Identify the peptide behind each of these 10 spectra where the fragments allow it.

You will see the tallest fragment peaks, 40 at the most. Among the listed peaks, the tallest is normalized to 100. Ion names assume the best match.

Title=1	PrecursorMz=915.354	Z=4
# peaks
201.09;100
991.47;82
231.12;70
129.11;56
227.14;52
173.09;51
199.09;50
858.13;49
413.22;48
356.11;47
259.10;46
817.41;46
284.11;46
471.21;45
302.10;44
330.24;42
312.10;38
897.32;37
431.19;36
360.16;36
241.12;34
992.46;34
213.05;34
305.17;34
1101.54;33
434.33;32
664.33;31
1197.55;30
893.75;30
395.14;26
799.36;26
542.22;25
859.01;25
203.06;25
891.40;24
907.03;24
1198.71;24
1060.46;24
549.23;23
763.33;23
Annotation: no assignments
Rank 1: none found
Measured neutral mass: 3657.387 Da

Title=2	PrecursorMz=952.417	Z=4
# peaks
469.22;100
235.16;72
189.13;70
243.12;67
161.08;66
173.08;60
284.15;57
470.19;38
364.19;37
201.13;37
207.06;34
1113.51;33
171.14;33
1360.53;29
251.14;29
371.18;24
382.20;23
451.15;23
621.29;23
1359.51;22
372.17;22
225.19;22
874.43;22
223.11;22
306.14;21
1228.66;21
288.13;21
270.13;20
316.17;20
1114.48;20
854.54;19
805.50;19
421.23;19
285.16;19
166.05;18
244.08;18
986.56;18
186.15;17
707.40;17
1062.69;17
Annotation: no assignments
Rank 1: unidentified
Measured neutral mass: 3805.639 Da

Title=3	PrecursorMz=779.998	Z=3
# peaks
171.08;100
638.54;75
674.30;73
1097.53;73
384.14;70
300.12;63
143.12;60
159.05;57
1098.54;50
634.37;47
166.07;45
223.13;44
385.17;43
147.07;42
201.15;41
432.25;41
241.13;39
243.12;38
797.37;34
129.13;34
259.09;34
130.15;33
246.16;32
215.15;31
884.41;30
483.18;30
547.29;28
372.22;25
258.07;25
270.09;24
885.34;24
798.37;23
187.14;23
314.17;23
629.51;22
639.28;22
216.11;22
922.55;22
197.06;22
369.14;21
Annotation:
- y1-H2O, 129.13
- a2, 143.12
- y1, 147.07
- imm. W, 159.05
- b2, 171.08
- y2, 246.16
- b3, 300.12
- y3, 432.25
- y4, 547.29
- y5, 634.37
- y6, 797.37
- y7, 884.41
Rank 1: VAELEEEQSQGSS[Phospho]SYSDWVK
Match confidence: 0.45
Close rivals: VAELEEEQSQGS[Phospho]SSYSDWVK (0.40); VAELEEEQS[Phospho]QGSSSYSDWVK (0.10); VAELEEEQSQGSSS[Phospho]YSDWVK (0.05)
The doubt is over which residue is modified.
From protein: Microtubule-associated protein 1A (Map1a, Q9QYR6); Protein positions: 106-125; Measured neutral mass: 2336.972 Da

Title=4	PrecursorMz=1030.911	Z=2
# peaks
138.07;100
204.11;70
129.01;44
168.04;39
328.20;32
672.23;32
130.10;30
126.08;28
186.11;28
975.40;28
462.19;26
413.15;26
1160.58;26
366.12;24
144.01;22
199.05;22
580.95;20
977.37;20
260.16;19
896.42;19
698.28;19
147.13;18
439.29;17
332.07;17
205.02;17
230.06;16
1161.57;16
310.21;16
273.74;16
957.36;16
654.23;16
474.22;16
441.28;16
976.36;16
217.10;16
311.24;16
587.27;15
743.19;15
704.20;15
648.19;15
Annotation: no assignments
Rank 1: unassigned
Measured neutral mass: 2059.807 Da

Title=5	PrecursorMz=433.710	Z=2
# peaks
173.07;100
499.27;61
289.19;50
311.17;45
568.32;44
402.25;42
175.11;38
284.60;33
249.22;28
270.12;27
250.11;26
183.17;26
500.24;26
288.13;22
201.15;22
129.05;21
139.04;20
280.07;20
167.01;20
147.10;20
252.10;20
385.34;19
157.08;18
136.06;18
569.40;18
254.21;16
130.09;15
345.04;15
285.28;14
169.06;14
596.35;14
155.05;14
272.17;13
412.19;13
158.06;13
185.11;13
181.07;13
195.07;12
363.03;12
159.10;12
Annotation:
- y1-H2O, 157.08
- a2, 173.07
- y1, 175.11
- b2-H2O, 183.17
- b2, 201.15
- b3-H3PO4, 270.12
- y3-NH3, 272.17
- y6-H3PO4(2+), 284.60
- y3, 289.19
- y4, 402.25
- y5, 499.27
- y5 M+1, 500.24
- y6-H3PO4, 568.32
- y6-H3PO4 M+1, 569.40
Rank 1: SLS[Phospho]PLGGR
Match confidence: 0.95
Close rivals: none found
From protein: Cyclin-dependent kinase 13 (Cdk13, Q69ZA1); Protein positions: 316-323; Measured neutral mass: 865.405 Da

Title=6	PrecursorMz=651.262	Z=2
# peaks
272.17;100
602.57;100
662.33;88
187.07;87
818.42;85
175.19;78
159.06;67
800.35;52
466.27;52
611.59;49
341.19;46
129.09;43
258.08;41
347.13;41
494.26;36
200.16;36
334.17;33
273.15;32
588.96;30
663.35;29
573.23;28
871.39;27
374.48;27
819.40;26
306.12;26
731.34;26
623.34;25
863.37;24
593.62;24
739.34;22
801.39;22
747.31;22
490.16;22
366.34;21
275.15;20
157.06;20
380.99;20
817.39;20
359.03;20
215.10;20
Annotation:
- y1-H2O, 157.06
- a2, 159.06
- y1, 175.19
- b2, 187.07
- b3, 258.08
- y3, 347.13
- y7-H3PO4(2+), 366.34
- y4, 494.26
- precursor-H3PO4(2+), 602.57
- y6, 662.33
- y6 M+1, 663.35
- y7-H3PO4, 731.34
- y8-H3PO4, 818.42
- y8-H3PO4 M+1, 819.40
Rank 1: DAAQSS[Phospho]PAFGDR
Match confidence: 0.90
Close rivals: DAAQS[Phospho]SPAFGDR (0.05)
The doubt is over which residue is modified.
From protein: Delta-aminolevulinic acid dehydratase (Alad, P10518); Protein positions: 210-221; Measured neutral mass: 1300.509 Da

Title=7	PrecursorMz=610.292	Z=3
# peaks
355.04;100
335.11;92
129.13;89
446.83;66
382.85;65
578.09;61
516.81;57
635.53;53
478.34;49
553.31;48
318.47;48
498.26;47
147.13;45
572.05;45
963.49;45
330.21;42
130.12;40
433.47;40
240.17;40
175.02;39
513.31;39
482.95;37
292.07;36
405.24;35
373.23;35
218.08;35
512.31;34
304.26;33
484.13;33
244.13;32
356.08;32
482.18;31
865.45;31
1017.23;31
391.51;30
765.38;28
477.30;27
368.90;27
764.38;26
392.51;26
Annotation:
- y1-H2O, 129.13
- y1, 147.13
- b5(2+), 318.47
- y3, 373.23
- b6(2+), 382.85
- b7(2+), 446.83
- b8(2+), 482.18
- b4, 498.26
- y5-H3PO4, 553.31
- precursor-H3PO4(3+), 578.09
- b5, 635.53
- b6, 764.38
- b8, 963.49
Rank 1: LRVEHEQASQPT[Phospho]PEK
Match confidence: 0.85
Close rivals: LRVEHEQAS[Phospho]QPTPEK (0.15)
The doubt is over which residue is modified.
From protein: Dystrobrevin alpha (Dtna, Q9D2N4); Protein positions: 490-504; Measured neutral mass: 1827.854 Da

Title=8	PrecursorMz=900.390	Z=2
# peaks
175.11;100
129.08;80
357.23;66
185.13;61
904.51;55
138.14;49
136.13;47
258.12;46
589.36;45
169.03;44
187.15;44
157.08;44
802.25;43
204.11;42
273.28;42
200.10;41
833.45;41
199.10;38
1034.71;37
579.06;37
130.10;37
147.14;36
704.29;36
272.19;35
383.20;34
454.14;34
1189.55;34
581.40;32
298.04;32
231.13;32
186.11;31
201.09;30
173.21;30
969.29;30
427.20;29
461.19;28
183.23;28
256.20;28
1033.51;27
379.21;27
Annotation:
- a2 or y1-H2O, 157.08
- y1, 175.11
- b2, 185.13
- b3, 256.20
- y5, 589.36
- y6, 704.29
- y7, 833.45
- y8, 904.51
- y9, 1033.51
- y11-H3PO4, 1189.55
Rank 1: LAAQES[Phospho]SEAEDVTVDR
Match confidence: 0.65
Close rivals: LAAQESS[Phospho]EAEDVTVDR (0.30)
The doubt is over which residue is modified.
From protein: WASH complex subunit 2 (Washc2, Q6PGL7); Protein positions: 1043-1058; Measured neutral mass: 1798.765 Da

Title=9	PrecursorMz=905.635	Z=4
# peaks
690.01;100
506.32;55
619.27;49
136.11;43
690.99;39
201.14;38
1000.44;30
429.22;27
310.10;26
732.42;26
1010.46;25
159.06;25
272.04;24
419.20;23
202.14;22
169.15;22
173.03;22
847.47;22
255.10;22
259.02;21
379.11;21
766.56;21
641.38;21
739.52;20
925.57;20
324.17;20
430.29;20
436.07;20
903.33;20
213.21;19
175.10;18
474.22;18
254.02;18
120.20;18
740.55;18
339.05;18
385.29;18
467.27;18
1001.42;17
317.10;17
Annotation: no assignments
Rank 1: no confident match
Measured neutral mass: 3618.511 Da

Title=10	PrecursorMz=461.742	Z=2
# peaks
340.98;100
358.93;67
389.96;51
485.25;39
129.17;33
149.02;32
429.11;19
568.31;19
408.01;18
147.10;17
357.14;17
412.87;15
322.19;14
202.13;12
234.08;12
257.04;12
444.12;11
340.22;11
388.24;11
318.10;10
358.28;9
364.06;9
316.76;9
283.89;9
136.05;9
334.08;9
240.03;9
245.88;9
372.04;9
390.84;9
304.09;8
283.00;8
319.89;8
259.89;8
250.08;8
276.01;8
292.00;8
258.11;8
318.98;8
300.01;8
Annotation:
- y1-H2O, 129.17
- y1, 147.10
- y2, 234.08
- b2, 257.04
- b3-H3PO4, 340.22
- y4, 388.24
- precursor-H3PO4(2+), 412.87
- y5, 485.25
- y6-H3PO4, 568.31
Rank 1: KKT[Phospho]PPGSK
Match confidence: 0.99
Close rivals: none found
From protein: AP-3 complex subunit beta-2 (Ap3b2, Q9JME5); Protein positions: 791-798; Measured neutral mass: 921.469 Da

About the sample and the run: In terms of species, the sample is from Mus musculus. Mass spectrometer used: Orbitrap Fusion Lumos. Fragment masses are of low resolution, good to about 0.5 m/z.